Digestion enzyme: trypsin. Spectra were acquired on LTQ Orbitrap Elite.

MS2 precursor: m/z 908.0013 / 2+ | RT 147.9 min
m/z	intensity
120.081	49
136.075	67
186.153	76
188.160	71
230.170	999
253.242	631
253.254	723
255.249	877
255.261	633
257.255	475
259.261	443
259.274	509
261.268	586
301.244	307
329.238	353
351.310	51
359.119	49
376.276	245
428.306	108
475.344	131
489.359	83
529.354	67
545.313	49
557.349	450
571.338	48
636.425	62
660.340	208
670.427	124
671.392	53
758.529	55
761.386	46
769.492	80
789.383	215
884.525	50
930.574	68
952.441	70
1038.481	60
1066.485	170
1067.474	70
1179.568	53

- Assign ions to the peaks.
  376.276: y1 +K(tmt)
489.359: y2 +L
636.425: y3 +F
329.238: b1 +(tmt)-V
545.313: b3 +SE
660.340: b4 +D
789.383: b5 +E
952.441: b6 +Y
1066.485: b7 +N
1179.568: b8 +L
301.244: a1
761.386: a5
120.081: F immonium
136.075: Y immonium
230.170: whole tag

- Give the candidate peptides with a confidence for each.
  (tmt)-VSEDEYNLFLK(tmt) (prob. 99%)

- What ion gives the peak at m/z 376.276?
  m/z 376.276 is assigned as y1, that is, the last residue (K), charge 1+.

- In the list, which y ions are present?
  y1, y2 and y3.

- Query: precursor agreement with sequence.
  Calculated m/z: 908.0007; error: +0.7 ppm.